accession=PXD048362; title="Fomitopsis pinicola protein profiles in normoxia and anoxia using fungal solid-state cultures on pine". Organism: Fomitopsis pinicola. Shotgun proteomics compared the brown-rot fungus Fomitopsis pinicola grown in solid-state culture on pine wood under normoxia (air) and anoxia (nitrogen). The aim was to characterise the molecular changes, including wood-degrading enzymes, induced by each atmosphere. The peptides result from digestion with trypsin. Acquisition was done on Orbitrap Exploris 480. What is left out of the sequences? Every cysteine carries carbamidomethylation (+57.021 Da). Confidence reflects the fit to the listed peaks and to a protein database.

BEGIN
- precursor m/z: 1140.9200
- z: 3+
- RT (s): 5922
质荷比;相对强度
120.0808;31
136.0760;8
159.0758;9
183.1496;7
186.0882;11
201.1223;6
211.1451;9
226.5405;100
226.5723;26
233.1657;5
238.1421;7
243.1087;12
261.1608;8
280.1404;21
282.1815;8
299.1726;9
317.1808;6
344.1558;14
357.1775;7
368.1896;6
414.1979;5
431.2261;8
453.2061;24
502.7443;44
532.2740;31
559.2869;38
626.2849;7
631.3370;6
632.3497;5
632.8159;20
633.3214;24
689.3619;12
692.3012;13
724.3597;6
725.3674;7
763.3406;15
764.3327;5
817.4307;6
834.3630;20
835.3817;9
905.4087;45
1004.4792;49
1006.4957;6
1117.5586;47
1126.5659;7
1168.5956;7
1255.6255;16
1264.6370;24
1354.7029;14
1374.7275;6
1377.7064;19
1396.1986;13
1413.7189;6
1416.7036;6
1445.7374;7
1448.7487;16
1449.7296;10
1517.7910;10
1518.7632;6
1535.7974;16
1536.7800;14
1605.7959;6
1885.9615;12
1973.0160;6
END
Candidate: AAHPDEAAAAVLFLASPLASYVSGHTLEVTGGQGI
Posterior probability: 0.99
Chemical formula: C153H238N40O49 | Calculated mass: 3419.7361 Da | Protein match: NAD-binding protein (FOMPIDRAFT_1024125, S8E8I2) | Position in protein: 250-284
Peak identities:
120.08,imm F
136.08,imm Y
159.08,int(AS)
183.15,int(PL-CO)
186.09,int(GQ)
201.12,int(VT)
211.15,int(PL)
233.17,int(LF-CO)
243.11,int(GGQ)
261.16,int(LF)
280.14,b3+
282.18,int(PLA)
299.17,y3-H2O+
317.18,y3+
344.16,int(TGGQ)
357.18,y4-NH3+
414.20,y5-NH3+
431.23,y5+
453.21,b10++
502.74,b11++
532.27,y6+
559.29,b12++
631.34,y7+
632.82,b13++
633.32,b13++ 13C
689.36,b14++
692.30,b7+
763.34,b8+
834.36,b9+
905.41,b10+
1004.48,b11+
1117.56,b12+
1168.60,y12+
1255.63,y13+
1264.64,b13+
1354.70,y14+
1377.71,b14+
1448.75,b15+
1517.79,b16-H2O+
1535.80,b16+
1885.96,y19+
1973.02,y20+